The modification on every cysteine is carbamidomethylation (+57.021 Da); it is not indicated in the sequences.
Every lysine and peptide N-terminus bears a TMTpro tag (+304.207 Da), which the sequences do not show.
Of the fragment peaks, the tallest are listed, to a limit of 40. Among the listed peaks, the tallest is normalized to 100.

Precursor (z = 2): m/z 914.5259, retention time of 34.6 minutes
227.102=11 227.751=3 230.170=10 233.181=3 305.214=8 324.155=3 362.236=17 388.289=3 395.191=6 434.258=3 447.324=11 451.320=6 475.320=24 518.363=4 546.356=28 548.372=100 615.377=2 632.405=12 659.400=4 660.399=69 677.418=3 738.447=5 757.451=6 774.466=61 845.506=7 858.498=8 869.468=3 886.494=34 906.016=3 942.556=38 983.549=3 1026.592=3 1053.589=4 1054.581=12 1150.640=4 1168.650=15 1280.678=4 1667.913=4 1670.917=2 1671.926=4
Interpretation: GLANPEPAPEPK (secure)
Mods: only the fixed ones; Elemental formula: C70[13C]14H136N16[15N]4O24; Bonds covered: 11 of 11; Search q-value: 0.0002; Protein's organism: Homo sapiens
Fragment assignments:
- 227.10: internal-PE
- 305.21: intact tag
- 324.16: internal-PEP
- 362.24: b1
- 395.19: internal-PEPA
- 447.32: a2
- 451.32: y1
- 475.32: b2
- 518.36: a3
- 546.36: b3
- 548.37: y2
- 632.41: a4
- 659.40: y3-H2O
- 660.40: b4
- 677.42: y3
- 757.45: b5
- 774.47: y4
- 845.51: y5
- 858.50: a6
- 869.47: b6-NH3
- 886.49: b6
- 906.02: p-NH3 2+
- 942.56: y6
- 983.55: b7
- 1026.59: a8
- 1053.59: y7-H2O
- 1054.58: b8
- 1150.64: y8-H2O
- 1168.65: y8
- 1280.68: b10

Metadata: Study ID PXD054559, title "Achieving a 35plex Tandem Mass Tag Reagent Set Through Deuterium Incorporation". The sample was taken from Homo sapiens. Sample details: material: cells. Digestion: trypsin. Fragmentation technique: HCD.